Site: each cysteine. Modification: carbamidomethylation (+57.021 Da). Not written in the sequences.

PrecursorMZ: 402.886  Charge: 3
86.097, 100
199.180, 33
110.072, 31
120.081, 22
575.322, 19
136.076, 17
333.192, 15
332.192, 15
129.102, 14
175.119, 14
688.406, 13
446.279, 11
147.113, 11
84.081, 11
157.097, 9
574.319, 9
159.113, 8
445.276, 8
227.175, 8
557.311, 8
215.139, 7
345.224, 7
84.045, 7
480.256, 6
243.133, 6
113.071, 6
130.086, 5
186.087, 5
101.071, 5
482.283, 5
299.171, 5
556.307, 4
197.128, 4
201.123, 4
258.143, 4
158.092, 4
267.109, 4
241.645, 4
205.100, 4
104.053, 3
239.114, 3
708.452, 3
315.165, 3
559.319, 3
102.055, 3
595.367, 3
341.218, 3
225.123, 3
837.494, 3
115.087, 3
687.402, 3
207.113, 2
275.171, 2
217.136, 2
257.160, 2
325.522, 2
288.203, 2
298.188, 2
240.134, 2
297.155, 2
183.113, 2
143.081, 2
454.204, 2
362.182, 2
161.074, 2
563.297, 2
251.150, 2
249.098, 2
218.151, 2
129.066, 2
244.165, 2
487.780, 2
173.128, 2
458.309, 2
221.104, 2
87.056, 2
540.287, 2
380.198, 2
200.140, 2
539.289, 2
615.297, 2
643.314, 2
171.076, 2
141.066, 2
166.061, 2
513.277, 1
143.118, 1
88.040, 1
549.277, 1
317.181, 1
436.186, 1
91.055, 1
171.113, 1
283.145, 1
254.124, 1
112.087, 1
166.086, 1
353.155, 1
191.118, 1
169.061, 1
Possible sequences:
1. TMHELIHGLR (99%)
Modified residues: none
Molecular formula: C52H87N17O14S
Share of listed intensity explained: 34%
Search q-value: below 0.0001
Neutral mass: 1205.636 Da
Stretches of unproven order: T1-M2
Peaks accounted for:
  84.045 imm E-H2O
  86.097 imm L/I
  102.055 imm E
  104.053 imm M
  110.072 imm H
  112.087 imm R-NH3
  158.092 y1-NH3
  175.119 y1
  205.100 a2
  241.645 y4^2
  288.203 y2
  298.188 y5^2
  325.522 y8^3
  345.224 y3
  482.283 y4
  487.780 y8^2
  595.367 y5
  708.452 y6
  837.494 y7

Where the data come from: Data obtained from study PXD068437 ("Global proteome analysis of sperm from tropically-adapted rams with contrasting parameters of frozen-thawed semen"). Species sampled: Ovis aries. Label-free shotgun proteomics of sperm from tropically adapted hair rams classified as high or low semen freezability based on the loss of post-thaw motility. Each ram contributed two pooled sperm samples, from odd- and even-numbered collection days, each run in technical duplicate. The aim was to find proteins linked to sperm cryotolerance. Sample details: strain: hair sheep. For digestion, trypsin was used. For these measurements the instrument was Q Exactive Plus.